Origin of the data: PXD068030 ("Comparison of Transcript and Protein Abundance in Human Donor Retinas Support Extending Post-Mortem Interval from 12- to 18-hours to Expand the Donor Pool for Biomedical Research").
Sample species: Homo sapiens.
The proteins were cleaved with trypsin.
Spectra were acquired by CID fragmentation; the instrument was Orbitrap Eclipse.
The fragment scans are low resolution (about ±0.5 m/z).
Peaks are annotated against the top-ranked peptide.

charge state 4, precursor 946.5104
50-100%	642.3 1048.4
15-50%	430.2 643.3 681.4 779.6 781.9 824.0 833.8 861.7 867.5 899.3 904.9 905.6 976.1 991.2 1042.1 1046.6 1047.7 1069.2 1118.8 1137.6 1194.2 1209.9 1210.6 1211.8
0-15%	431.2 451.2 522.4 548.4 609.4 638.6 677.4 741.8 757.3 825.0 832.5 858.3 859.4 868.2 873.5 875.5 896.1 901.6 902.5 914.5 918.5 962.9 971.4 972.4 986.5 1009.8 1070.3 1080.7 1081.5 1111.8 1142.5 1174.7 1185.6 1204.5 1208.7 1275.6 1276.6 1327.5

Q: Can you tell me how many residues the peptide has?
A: The peptide is 29 residues long.

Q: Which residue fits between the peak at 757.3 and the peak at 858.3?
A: Taking the difference yields 101.0, in agreement with threonine (T), residue mass 101.0.

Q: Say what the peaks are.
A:
y6 642.3
b9(2+) 681.4
b12(2+) 824.0
b19(3+) 905.6
b25(3+) 1118.8
b17(3+) 833.8
y4 430.2
b13(2+) or b18(3+) 867.5
y20(2+) 1211.8
b21(3+) 976.1
y6+i 643.3
b16(3+) 779.6
y17(2+) 1069.2
b22(3+) 1009.8
y8 858.3
a5 832.5
y9 971.4
b14(2+) 896.1
y4+i 431.2
b26(3+) 1142.5
y9+i 972.4
y7 757.3

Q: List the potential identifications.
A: [TMTpro]-NRPTSISWDGLDSGK[TMTpro]LYTLVLTDPDAPSR
Assignment confidence: 99%

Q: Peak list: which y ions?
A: y4, y6, y7, y8, y9, y17 and y20.

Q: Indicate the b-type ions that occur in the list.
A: b9, b12, b14, b16, b17, b19, b21, b22, b25 and b26.